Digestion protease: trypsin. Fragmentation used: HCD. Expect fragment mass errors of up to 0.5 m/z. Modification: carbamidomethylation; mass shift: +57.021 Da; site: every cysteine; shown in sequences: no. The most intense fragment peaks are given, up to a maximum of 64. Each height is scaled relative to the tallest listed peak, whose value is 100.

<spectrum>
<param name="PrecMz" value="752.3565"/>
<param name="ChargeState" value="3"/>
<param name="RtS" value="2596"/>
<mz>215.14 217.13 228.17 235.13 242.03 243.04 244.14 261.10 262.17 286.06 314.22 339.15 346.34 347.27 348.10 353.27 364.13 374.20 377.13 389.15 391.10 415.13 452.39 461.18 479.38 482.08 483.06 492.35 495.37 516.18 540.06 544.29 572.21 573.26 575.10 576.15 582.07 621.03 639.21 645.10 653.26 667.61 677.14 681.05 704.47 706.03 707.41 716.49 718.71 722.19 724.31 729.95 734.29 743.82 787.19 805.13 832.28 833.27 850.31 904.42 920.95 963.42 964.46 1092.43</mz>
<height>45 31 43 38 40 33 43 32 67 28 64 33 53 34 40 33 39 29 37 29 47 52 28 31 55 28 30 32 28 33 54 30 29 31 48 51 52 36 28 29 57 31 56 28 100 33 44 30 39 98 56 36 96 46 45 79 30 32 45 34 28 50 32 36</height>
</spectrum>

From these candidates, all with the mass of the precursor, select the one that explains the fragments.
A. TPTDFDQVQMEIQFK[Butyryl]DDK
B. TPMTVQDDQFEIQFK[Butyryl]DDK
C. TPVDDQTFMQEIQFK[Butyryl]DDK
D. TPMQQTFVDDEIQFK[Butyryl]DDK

Answer: A
Matched b and y ion counts: 13 for A, 8 for B, 9 for C and 8 for D.

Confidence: fairly high
Assigned peaks: y5 722.19, b7 805.13, y2 262.17, b6 677.14, b4 415.13, b10 2+ 582.07, y7 963.42, y4 575.10, y6 850.31, y3 377.13, y8 1092.43, b8 904.42, y7 M+1 964.46, b5-H2O 544.29, y7 2+ 482.08, y14 2+ 920.95